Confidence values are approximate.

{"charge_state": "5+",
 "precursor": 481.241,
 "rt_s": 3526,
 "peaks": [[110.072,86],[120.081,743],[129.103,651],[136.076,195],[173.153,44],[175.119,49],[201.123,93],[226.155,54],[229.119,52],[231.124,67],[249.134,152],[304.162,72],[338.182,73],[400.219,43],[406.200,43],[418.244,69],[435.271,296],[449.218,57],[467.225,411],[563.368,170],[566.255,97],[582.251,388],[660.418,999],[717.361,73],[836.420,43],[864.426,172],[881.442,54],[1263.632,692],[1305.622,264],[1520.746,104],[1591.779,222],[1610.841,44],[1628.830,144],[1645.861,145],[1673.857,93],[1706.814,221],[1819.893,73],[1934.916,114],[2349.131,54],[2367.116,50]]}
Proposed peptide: KHTTDLDASKIRSGYFDERY (confident)
Elemental formula: C105H160N30O35
Monoisotopic mass: 2401.1662 Da
Intensity explained: 52%
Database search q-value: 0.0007
Source protein: Creatine kinase U-type, mitochondrial (Ckmt1, P30275)
Measured neutral mass: 2401.169 Da
Assignments:
imm(F): 120.081
y3: 467.225
y4: 582.251
y10: 1305.622
y13: 1591.779
y14: 1706.814
imm(Y): 136.076
b8-H2O: 864.426
b2-NH3: 249.134
a15: 1645.861
y16: 1934.916
y12: 1520.746
b5-NH3: 566.255
b15: 1673.857
DL-CO internal: 201.123
imm(H): 110.072
y2: 338.182
y11++: 717.361
y15: 1819.893
y3-H2O: 449.218
DL internal: 229.119
b7++: 406.200
Probably co-isolated: SQRYESLKGVDPKFLR, 4+, precursor 481.52. Ions: y1 175.119, y3 435.271, y4 563.368, y5 660.418, b11 1263.632

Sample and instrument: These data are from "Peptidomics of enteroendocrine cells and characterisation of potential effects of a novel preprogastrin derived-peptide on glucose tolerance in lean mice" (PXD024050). Organism(s): Mus musculus. These are peptides measured without any protease digest. Analysis was carried out on Q Exactive.